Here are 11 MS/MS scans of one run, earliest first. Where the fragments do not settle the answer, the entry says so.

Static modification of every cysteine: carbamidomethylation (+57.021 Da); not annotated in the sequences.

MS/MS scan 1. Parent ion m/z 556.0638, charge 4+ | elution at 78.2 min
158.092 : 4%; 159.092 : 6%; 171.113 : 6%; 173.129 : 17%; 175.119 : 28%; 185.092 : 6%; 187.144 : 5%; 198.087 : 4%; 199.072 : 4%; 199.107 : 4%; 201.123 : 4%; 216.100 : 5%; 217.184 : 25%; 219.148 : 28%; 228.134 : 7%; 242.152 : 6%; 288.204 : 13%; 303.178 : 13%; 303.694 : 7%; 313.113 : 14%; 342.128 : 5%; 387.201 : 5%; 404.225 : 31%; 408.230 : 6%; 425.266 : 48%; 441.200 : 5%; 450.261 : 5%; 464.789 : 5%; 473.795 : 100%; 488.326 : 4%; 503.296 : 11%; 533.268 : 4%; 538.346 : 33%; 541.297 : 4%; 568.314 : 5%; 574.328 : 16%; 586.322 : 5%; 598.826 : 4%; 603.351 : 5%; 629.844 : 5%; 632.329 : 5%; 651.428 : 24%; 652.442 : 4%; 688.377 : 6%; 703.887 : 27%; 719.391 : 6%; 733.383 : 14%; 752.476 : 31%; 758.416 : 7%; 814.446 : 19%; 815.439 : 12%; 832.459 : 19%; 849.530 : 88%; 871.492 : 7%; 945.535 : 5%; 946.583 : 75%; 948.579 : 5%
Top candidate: no reliable match

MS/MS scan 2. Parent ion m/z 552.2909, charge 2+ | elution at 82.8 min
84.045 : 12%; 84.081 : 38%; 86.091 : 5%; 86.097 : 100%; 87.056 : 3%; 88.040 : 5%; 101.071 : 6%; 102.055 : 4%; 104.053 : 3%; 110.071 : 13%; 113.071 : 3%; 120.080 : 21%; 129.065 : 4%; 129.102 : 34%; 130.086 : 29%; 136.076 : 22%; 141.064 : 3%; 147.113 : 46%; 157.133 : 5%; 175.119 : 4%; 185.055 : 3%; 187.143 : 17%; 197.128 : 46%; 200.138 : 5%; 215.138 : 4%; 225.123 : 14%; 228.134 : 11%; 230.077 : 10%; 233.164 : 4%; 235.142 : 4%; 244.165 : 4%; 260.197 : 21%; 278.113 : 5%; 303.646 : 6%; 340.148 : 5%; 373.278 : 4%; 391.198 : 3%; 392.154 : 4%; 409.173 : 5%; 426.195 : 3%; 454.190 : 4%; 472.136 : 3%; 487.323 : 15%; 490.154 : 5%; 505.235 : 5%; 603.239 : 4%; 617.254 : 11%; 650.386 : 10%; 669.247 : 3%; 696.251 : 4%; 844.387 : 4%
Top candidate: unassigned

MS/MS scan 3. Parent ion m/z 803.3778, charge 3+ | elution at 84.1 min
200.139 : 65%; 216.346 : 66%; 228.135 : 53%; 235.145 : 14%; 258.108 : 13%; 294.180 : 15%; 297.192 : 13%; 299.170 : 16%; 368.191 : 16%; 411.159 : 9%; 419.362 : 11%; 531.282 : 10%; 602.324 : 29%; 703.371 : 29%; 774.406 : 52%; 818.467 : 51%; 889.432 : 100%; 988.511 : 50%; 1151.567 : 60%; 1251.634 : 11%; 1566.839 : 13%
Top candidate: no confident match
Some peaks fit a peptide that may have been co-isolated: SGNPSMGVGAGNGAVYVDATANLER [z=3] - 602.32 = y5 | 703.37 = y6 | 774.41 = y7 | 889.43 = y8 | 988.51 = y9 | 1151.57 = y10

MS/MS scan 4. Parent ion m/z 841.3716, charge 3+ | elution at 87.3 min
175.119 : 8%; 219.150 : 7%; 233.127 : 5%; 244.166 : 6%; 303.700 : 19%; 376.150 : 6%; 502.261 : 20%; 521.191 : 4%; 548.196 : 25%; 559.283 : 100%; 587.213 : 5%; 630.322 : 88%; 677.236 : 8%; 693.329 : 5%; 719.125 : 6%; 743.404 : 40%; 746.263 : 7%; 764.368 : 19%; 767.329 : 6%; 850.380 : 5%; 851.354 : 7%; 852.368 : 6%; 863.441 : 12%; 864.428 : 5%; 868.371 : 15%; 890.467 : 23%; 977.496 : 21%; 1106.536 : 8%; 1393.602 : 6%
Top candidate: no peptide assigned
Some peaks fit a peptide that may have been co-isolated: FVQDNYTPYDGDESFLAGPTER [z=3] - 175.12 = y1 | 502.26 = y4 | 559.28 = y5 | 630.32 = y6 | 743.40 = y7 | 890.47 = y8

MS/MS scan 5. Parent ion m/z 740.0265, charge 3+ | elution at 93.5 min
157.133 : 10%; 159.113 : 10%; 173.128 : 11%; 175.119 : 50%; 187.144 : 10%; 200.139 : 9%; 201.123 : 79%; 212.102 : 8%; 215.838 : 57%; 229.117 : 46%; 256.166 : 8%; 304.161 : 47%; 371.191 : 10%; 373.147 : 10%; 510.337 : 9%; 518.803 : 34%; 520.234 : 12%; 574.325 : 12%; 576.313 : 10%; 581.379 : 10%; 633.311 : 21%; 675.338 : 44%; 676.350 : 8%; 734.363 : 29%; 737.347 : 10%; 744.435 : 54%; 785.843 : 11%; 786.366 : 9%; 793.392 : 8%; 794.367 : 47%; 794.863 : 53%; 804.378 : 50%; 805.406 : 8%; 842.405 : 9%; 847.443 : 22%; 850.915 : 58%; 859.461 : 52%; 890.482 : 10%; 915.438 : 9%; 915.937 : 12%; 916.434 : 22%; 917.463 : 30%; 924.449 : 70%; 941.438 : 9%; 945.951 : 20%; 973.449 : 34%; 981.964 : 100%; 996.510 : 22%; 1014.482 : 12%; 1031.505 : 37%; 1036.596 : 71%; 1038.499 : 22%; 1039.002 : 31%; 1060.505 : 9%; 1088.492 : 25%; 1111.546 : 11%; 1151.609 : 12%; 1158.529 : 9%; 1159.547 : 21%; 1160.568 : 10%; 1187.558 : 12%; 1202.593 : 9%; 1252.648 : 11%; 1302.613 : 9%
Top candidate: not identified

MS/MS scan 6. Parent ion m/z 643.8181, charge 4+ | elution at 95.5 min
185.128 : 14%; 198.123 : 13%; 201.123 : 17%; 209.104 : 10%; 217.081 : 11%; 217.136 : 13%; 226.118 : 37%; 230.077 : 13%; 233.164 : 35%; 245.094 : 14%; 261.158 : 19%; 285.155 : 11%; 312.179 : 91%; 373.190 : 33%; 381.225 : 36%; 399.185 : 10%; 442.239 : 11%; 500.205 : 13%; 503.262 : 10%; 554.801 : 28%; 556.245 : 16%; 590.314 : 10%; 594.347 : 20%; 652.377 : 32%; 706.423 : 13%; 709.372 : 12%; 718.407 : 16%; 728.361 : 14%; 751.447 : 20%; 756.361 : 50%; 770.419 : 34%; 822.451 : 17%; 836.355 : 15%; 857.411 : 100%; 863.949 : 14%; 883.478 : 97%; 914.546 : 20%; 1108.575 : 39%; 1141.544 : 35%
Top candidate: unknown

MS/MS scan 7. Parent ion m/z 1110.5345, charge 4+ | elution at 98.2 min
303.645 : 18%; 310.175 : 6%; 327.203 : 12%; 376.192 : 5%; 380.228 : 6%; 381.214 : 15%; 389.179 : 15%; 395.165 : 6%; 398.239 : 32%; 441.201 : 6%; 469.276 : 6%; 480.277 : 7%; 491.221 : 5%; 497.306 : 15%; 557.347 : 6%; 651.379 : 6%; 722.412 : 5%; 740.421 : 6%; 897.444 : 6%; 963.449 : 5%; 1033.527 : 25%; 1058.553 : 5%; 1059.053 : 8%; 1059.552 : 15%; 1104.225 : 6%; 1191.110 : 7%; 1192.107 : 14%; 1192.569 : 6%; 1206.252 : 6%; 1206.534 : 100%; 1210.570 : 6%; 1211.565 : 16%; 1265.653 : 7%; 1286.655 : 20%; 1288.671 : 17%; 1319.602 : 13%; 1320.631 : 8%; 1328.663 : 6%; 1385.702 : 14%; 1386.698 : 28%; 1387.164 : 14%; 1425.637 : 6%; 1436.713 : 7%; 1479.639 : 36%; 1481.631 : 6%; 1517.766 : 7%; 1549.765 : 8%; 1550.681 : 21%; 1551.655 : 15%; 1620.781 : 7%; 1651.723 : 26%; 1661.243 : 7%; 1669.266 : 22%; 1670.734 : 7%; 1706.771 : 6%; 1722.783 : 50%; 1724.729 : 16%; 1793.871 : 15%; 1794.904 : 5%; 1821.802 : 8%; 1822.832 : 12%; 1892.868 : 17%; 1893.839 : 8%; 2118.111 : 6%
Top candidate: not identified

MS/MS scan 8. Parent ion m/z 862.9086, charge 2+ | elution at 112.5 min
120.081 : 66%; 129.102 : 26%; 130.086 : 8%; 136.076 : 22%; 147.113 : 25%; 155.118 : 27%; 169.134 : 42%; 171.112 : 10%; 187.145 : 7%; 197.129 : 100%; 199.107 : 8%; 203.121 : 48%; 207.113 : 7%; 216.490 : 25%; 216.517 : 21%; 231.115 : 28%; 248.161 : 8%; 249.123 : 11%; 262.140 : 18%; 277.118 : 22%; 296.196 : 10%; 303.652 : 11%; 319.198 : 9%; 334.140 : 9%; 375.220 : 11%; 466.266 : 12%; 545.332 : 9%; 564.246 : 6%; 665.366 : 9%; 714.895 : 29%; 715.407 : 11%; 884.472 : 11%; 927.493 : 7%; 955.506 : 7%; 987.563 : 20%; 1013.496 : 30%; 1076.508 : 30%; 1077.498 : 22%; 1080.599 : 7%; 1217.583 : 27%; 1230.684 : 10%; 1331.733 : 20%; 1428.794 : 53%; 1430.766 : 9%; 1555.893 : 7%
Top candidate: VMFEGFSNFQAFATK selected as M+1 (90%)
Annotation: 147.11 = y1 +K | 248.16 = y2 +T | 319.20 = y3 +A | 466.27 = y4 +F | 665.37 = y6 +QA | 1013.50 = y9 +SNF | 1217.58 = y11 +GF | 231.12 = b2 +VM | 564.25 = b5 +FEG | 129.10 = y1-18 | 130.09 = y1-17 | 203.12 = a2 | 334.14 = internal FEG | 120.08 = imm F
Probably mixed in: VPVPTGSVTELVAVLDK [z=2] - 197.13 = b2 | 262.14 = y2 | 296.20 = b3 | 375.22 = y3 | 545.33 = y5 | 1080.60 = b11 | 1331.73 = y13 | 1428.79 = y14

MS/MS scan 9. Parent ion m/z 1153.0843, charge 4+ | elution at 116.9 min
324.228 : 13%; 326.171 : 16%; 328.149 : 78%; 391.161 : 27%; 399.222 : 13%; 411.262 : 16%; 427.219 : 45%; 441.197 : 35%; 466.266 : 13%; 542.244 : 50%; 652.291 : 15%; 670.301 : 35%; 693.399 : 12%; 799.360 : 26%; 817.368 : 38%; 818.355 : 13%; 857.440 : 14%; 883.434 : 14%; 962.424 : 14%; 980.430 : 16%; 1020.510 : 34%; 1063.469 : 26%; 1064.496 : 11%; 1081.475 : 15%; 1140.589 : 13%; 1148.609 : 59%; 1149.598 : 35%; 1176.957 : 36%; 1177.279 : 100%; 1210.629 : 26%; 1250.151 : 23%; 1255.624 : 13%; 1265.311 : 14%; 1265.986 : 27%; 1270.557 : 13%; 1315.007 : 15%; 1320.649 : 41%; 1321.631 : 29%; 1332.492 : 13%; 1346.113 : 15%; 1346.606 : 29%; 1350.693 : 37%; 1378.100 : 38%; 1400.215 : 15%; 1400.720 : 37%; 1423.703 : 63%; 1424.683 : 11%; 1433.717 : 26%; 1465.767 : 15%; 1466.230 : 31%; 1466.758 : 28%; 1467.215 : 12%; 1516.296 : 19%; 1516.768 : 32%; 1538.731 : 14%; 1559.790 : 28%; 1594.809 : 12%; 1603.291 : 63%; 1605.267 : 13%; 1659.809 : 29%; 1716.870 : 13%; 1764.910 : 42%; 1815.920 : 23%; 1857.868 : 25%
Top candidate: TPEVDQFYTPLLSSTMVSDELERPNVVKLGDKYYLFTASR (85%); else another sequence or form (15%)
Annotation: 857.44 = y7 | 1020.51 = y8 +Y | 1148.61 = y9 +K | 1320.65 = y11 +GD | 1433.72 = y12 +L | 1350.69 = y23^2 | 1400.22 = y24^2 +V | 1465.77 = y25^2 +M | 1516.30 = y26^2 +T | 1559.79 = y27^2 +S | 1603.29 = y28^2 +S | 1764.91 = y31^2 +PLL | 1176.96 = y31^3 | 1210.63 = y32^3 +T | 328.15 = b3 +TPE | 427.22 = b4 +V | 542.24 = b5 +D | 670.30 = b6 +Q | 817.37 = b7 +F | 980.43 = b8 +Y | 1081.48 = b9 +T | 1594.81 = y28-17^2 | 652.29 = b6-18 | 799.36 = b7-18 | 962.42 = b8-18 | 1063.47 = b9-18 | 399.22 = a4 | 324.23 = internal PLL | 326.17 = internal PEV | 391.16 = internal DQF | 441.20 = internal PEVD | 1400.72 = y24^2 13C

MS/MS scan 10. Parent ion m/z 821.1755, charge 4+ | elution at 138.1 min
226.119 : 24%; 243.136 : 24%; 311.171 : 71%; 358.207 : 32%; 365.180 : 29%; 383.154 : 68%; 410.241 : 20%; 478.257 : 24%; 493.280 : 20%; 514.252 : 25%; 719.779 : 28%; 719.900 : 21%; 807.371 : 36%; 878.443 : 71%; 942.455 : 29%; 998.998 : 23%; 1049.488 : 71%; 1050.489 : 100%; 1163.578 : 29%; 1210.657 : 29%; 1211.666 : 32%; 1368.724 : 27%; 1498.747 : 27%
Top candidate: no reliable match

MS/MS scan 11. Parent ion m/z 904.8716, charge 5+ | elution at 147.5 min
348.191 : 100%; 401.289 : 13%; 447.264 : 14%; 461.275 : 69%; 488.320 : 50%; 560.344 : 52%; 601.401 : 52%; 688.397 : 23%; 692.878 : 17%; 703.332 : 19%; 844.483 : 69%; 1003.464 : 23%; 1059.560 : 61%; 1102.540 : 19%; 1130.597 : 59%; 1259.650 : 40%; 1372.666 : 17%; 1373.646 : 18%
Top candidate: unknown

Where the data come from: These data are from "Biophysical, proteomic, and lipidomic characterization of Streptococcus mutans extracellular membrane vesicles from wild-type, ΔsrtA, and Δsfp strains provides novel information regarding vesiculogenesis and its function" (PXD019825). This sample is of Streptococcus mutans serotype C origin. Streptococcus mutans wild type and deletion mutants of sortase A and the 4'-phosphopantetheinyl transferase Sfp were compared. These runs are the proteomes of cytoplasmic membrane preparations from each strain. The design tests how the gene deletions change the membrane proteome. Experimental condition: material: cytoplasmic membrane; medium: Terleckyj defined medium; genotype: sfp deletion. The peptides result from digestion with trypsin. Measurements were performed with Q Exactive HF as the instrument.